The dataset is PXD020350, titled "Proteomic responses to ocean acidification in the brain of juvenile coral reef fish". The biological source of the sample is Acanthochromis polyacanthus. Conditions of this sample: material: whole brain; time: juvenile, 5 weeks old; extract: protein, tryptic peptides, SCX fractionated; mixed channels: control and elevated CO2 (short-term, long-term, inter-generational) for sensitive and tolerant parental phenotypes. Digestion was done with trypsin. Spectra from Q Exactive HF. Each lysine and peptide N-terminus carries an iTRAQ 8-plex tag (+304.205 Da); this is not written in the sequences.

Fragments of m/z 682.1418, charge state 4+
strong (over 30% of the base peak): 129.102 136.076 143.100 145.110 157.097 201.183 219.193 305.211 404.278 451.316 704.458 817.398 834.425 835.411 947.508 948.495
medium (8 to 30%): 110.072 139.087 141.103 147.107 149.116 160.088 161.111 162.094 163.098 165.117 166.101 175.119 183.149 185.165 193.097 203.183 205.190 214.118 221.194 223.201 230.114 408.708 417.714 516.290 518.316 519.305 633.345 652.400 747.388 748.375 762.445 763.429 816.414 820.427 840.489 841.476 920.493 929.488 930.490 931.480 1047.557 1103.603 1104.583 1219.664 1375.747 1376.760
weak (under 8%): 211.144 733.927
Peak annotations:
mz,ion
451.316,y1 +K
704.458,y4 +PGV
652.400,y9++
733.927,y10++ +Y
762.445,y11++ +G
840.489,y13++ +GV
404.278,b1 +V
519.305,b2 +N(deam)
633.345,b3 +N
747.388,b4 +N
834.425,b5 +S
947.508,b6 +L
1103.603,b8 +VG
816.414,b5-H2O
817.398,b5-NH3
929.488,b6-H2O
930.490,b6-NH3
214.118,int(GVG)
136.076,imm. Y
305.211,whole tag
Match: VN(deam)NNSLVGVGYTQTLRPGVK (likely, 70%); else VNN(deam)NSLVGVGYTQTLRPGVK (unlikely, 25%)
Positional isomers that this scan does not fully resolve.
Protein match: Non-selective voltage-gated ion channel VDAC2 (A0A3Q1EJC2)
Protein positions: 237-256
Measured neutral mass: 2724.538 Da